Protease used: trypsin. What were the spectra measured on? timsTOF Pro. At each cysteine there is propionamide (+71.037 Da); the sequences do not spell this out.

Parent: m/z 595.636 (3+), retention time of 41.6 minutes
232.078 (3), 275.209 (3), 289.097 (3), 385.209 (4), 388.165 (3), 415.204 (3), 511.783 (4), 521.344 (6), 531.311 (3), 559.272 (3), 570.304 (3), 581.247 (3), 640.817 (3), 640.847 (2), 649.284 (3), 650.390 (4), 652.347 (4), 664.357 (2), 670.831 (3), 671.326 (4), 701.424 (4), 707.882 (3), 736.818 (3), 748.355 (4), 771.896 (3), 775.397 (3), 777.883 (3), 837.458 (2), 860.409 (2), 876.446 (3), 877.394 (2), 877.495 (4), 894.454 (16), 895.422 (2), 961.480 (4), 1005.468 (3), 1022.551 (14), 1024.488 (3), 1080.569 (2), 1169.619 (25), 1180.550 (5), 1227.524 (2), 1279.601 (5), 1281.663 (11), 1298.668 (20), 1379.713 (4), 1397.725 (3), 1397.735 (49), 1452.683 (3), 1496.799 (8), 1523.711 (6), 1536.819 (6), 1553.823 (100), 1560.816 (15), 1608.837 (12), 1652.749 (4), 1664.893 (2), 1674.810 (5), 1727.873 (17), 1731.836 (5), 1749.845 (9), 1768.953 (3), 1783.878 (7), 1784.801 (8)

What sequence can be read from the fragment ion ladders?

The precursor is at m/z 595.636, its charge is 3+, and its neutral mass is 1783.886 Da.

y series (read from the C-terminus; start 19.018, water plus a proton):
y2 275.209: +256.191 = a mass that would fit K + K
y4 521.344: +246.135 = a gap, perhaps F + V
y5 650.390: +129.046 = E
y7 894.454: +244.064 = a gap, perhaps D + E
y8 1022.551: +128.097 = K
y9 1169.619: +147.068 = F
y10 1298.668: +129.049 = E
y11 1397.735: +99.067 = V
y12 1496.799: +99.064 = V
y13 1553.823: +57.024 = G
y14 1727.873: +174.050 = C(+71.04)
Delta mass, final y ion to intact peptide (MH+): 57.02 = G

Starting from a proton (1.007), the b series reads from the N-terminus:
b2 232.078: +231.071 = a gap, perhaps C(+71.04) + G
b3 289.097: +57.019 = G
b4 388.165: +99.068 = V

These steps get as far as GCGVVEFK{244.064}E{246.135}{256.191}, leaving the gaps open.

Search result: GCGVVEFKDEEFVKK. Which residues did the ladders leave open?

- DE: calculated 244.070, observed 244.064
- FV: calculated 246.137, observed 246.135
- KK: calculated 256.190, observed 256.191
Its calculated mass is 1783.881 Da, and the precursor gives 1783.886.

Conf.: very high, 99%
Peak assignments: 1553.82 y13, 1397.74 y11, 1169.62 y9, 1298.67 y10, 1727.87 y14, 894.45 y7, 1022.55 y8, 1496.80 y12, 521.34 y4, 1536.82 y13-17, 511.78 y8^2, 650.39 y5, 385.21 int(GVVE), 1379.71 y11-18, 289.10 b3, 388.17 b4, 232.08 b2, 876.45 y7-18, 275.21 y2